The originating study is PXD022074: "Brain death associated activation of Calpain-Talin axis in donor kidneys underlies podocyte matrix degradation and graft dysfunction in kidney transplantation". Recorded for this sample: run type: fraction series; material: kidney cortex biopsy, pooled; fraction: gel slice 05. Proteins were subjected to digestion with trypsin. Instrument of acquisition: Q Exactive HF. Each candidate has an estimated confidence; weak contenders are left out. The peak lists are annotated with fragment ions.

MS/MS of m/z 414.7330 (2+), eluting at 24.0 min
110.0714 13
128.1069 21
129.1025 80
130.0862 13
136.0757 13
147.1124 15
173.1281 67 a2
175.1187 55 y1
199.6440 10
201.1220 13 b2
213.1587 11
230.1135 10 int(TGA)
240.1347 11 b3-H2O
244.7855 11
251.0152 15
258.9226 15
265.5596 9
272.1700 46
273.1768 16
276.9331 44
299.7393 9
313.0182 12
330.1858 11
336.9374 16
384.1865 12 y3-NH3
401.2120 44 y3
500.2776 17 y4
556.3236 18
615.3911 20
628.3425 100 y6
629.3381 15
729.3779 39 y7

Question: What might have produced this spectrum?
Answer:
1. VTGAVPER [near certain, 99%]

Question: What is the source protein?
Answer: Kinesin-like protein KIF13A (KIF13A, Q9H1H9), residues 830 to 837.

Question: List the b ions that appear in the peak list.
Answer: b2.

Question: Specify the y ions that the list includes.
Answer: y1, y3, y4, y6 and y7.